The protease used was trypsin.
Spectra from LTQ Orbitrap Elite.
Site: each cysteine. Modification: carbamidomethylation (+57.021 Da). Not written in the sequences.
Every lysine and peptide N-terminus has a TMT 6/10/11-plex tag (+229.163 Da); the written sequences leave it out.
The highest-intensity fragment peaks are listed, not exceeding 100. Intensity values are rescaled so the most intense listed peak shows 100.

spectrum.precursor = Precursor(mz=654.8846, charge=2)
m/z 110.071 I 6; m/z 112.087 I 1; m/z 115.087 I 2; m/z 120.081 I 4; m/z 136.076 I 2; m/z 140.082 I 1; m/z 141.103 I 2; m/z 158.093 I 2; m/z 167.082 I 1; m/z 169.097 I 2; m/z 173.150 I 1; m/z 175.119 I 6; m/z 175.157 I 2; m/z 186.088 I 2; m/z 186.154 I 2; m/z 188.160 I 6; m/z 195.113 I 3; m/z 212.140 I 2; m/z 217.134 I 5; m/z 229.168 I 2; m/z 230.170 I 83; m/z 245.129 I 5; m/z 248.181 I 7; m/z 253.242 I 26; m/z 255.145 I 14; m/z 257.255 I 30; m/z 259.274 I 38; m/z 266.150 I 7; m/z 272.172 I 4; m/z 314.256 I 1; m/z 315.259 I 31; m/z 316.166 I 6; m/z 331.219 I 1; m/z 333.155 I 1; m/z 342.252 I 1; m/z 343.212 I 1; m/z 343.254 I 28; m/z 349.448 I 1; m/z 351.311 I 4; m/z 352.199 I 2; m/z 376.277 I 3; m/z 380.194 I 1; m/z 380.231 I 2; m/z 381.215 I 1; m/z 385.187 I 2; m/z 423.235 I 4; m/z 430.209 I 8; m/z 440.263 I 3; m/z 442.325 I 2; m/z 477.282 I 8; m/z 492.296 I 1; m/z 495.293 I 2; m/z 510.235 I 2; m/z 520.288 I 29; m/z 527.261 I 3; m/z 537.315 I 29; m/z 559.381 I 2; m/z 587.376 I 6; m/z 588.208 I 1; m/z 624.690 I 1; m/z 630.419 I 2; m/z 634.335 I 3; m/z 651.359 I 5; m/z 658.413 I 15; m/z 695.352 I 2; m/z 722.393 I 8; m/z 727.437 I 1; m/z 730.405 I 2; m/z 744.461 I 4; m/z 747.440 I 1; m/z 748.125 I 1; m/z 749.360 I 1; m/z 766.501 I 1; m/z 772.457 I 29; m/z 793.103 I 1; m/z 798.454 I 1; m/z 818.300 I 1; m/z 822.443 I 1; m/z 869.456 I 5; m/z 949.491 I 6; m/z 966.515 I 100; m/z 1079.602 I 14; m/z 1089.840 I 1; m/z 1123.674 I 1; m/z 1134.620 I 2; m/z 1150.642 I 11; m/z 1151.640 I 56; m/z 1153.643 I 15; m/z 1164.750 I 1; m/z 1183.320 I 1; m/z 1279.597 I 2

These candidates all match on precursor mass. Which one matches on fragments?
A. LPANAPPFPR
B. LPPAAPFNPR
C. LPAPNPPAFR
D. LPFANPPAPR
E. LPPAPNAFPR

It is D, LPFANPPAPR.

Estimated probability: 99%
Peaks accounted for: {"112.087": "immonium R-NH3", "120.081": "immonium F", "141.103": "int PA-CO", "158.093": "y1-NH3", "169.097": "int PA", "175.119": "y1", "186.088": "int AN", "195.113": "int PP", "217.134": "int PF-CO", "230.170": "cleaved tag", "245.129": "int PF", "255.145": "y2-NH3", "266.150": "int PPA", "272.172": "y2", "315.259": "a1", "316.166": "int PFA", "333.155": "int FAN", "343.212": "y3", "343.254": "b1", "380.194": "int ANPP", "423.235": "y4-NH3", "430.209": "int PFAN", "440.263": "y4", "520.288": "y5-NH3", "527.261": "int PFANP", "537.315": "y5", "559.381": "a3", "587.376": "b3", "630.419": "a4", "634.335": "y6-NH3", "651.359": "y6", "658.413": "b4", "722.393": "y7", "744.461": "a5", "772.457": "b5", "869.456": "y8", "949.491": "y9-NH3", "966.515": "y9"}